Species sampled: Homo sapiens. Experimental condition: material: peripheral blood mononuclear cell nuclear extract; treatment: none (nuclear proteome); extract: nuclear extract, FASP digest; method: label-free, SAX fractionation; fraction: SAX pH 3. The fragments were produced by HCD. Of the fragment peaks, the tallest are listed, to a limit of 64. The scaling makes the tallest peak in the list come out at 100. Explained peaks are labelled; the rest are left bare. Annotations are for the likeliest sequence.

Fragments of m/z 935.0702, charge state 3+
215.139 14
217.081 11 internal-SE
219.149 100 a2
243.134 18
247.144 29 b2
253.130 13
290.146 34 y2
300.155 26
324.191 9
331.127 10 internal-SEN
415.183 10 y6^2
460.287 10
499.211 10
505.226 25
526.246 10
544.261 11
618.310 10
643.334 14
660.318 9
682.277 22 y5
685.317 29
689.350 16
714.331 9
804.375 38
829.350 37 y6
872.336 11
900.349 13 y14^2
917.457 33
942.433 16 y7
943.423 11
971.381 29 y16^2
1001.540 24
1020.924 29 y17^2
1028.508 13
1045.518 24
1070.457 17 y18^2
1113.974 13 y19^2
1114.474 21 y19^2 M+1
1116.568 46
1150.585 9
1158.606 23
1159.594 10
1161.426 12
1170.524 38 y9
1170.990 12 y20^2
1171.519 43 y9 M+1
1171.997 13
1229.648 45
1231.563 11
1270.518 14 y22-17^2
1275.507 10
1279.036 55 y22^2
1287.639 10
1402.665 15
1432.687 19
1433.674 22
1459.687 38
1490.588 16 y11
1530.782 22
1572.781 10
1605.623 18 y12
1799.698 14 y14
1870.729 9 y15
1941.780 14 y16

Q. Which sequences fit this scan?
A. FVSENSVVAAGHDC[Carbamidomethyl]C[Carbamidomethyl]PMLFNYDDR
Conf.: 99%
Other possibilities: nothing close

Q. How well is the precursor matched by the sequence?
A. The theoretical value, m/z 935.0685, yields a relative error of +1.8 ppm.